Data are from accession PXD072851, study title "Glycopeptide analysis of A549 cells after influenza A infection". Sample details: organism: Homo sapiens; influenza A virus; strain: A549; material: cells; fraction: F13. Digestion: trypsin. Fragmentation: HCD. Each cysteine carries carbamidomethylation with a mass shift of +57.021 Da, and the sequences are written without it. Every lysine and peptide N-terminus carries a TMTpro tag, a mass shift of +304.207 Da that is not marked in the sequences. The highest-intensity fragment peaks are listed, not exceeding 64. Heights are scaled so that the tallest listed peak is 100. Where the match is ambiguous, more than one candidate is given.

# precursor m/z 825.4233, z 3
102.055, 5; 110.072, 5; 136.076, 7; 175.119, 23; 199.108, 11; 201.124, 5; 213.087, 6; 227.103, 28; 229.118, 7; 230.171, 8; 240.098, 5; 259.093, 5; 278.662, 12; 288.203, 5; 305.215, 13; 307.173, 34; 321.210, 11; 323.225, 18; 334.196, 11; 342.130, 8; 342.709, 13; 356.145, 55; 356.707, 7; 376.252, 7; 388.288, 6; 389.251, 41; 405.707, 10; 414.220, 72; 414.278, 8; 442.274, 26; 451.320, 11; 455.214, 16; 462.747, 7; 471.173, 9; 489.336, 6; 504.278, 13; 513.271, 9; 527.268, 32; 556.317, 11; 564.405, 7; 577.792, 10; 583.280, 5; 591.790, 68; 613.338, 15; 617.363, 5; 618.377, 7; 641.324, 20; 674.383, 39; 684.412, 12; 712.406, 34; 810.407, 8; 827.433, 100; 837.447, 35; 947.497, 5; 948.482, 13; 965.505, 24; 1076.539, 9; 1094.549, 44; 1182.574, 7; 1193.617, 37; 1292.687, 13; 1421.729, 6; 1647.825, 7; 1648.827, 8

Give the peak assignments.
y1 175.12, y2 288.20, y3 389.25, y4 504.28, y5 617.36, y6 674.38, y7 837.45, y8 965.51, y9 1094.55, y10 1193.62, y11 1292.69, y12 1421.73, y14 1647.83, b1 442.27, b2 556.32, b2 2+ 278.66, b3 613.34, b3 2+ 307.17, b4 712.41, b4 2+ 356.71, b5 827.43, b5 2+ 414.22, b6 2+ 462.75, b7 2+ 527.27, b8 1182.57, b8 2+ 591.79, b9 2+ 641.32, y8-H2O 947.50, y8-NH3 948.48, y9-H2O 1076.54, b5-NH3 810.41, b5-NH3 2+ 405.71, b8-NH3 2+ 583.28, a1 414.28, a4 684.41, int(PE-CO) 199.11, int(EV-CO) 201.12, int(DP) 213.09, int(PE) 227.10, int(EV) 229.12, int(EE) 259.09, int(DPE) 342.13, int(PEE) 356.15, int(PEEV) 455.21, int(DPEE) 471.17, immonium E 102.06, immonium H 110.07, immonium Y 136.08, intact tag 305.22, y14 M+1 1648.83

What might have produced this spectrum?
HNGVDPEEVVEQYGIDTIR
Probability: 99%
Competing matches: none close

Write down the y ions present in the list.
y1, y2, y3, y4, y5, y6, y7, y8, y9, y10, y11, y12 and y14.

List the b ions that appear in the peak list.
b1, b2, b3, b4, b5, b6, b7, b8 and b9.

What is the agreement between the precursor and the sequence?
That is an error of +2.9 ppm, since the calculated m/z is 825.4209.